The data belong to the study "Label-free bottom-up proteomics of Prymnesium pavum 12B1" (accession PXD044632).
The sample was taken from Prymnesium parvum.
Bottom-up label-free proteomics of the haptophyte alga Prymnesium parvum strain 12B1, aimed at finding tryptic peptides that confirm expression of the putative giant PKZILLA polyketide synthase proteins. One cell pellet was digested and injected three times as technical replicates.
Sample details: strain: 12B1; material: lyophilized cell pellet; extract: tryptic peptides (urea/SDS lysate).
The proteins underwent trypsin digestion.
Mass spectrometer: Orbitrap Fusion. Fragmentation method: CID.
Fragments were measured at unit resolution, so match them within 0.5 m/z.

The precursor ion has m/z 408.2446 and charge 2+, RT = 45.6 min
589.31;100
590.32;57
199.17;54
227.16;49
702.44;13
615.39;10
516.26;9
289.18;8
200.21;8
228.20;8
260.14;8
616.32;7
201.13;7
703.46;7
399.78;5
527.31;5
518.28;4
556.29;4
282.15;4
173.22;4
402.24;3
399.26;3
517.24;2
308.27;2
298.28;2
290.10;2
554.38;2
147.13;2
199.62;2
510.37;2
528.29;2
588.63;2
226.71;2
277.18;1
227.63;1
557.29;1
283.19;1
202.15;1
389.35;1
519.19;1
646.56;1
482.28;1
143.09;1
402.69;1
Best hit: LLAEEIK
Confidence: near certain, 99%
Next best: none
Modified residues: none | Formula: C37H66N8O12 | Theoretical neutral mass: 814.4800 Da | Intensity explained: 59% | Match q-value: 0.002 | From protein: Uncharacterized protein (AB1Y20_020727, A0AB34JUF9) | Protein's organism: Prymnesium parvum | Residues whose order the peaks leave open: I6-K7
Assignments: 260.14 (y2), 518.28 (y4), 589.31 (y5), 702.44 (y6), 227.16 (b2), 298.28 (b3), 556.29 (b5), 199.17 (a2), 519.19 (y4 isotope), 557.29 (b5 isotope), 703.46 (y6 isotope)